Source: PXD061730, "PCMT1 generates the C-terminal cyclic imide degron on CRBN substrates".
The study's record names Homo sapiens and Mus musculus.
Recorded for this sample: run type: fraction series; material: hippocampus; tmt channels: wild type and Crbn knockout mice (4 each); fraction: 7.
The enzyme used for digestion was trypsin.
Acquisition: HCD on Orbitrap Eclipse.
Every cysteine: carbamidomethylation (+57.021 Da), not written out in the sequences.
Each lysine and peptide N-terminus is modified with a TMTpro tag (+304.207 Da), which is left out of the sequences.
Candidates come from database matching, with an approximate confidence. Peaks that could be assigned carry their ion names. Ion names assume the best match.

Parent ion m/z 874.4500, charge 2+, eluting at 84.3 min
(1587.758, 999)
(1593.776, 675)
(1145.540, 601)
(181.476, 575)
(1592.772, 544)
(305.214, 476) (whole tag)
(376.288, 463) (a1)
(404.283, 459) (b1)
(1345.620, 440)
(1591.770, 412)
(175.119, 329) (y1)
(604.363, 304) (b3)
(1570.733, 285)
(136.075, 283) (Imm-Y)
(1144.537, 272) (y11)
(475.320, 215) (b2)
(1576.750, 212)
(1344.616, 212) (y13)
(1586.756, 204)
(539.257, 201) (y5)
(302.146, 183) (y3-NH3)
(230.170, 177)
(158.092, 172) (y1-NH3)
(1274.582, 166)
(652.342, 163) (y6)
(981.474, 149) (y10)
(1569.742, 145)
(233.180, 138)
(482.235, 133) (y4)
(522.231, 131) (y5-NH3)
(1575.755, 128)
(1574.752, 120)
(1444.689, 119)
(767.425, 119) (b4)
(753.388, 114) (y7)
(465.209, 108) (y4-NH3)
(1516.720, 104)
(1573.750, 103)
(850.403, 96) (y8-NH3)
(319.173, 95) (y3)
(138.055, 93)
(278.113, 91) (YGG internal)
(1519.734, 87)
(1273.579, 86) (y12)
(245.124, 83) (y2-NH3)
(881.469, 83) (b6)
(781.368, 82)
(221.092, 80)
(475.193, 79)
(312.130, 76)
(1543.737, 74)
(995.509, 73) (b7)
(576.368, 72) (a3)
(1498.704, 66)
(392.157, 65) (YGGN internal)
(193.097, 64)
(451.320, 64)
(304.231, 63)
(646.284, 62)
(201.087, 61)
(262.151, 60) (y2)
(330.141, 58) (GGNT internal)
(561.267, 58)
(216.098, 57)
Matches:
1) VAEYGGNTLGYGSR	99%
PTMs: only the fixed ones
Share of listed intensity explained: 43%
Neutral mass: 1746.885 Da